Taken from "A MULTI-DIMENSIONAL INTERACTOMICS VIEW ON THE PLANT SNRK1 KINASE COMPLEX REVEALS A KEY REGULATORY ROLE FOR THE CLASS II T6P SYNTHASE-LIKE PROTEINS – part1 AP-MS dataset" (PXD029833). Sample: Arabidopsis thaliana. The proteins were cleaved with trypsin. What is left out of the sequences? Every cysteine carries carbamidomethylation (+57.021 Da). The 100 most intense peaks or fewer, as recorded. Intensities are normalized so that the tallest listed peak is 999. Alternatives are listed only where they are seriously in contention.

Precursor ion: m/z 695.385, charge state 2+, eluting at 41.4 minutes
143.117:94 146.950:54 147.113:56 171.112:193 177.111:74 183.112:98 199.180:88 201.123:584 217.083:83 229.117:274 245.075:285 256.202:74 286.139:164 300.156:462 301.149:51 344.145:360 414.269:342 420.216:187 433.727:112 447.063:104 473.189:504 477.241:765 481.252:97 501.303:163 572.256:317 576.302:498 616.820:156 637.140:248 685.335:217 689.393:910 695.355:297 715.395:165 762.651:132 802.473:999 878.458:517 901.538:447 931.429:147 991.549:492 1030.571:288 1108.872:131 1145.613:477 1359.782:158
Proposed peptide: LGEVLYDVSPGLK
Posterior probability: 99%
Close rivals: -
Elemental formula: C64H104N14O20; Calculated mass: 1388.7551 Da; Backbone bonds with an ion: 8 of 12; Species: Arabidopsis thaliana; Residues the ladder does not order: L1-G2, D7-V8, P10-L12
Annotated peaks: y1 147.113, y4 414.269, y5 501.303, y7 715.395, y8 878.458, y9 991.549, b2 171.112, b3 300.156, a2 143.117, internal GEV 286.139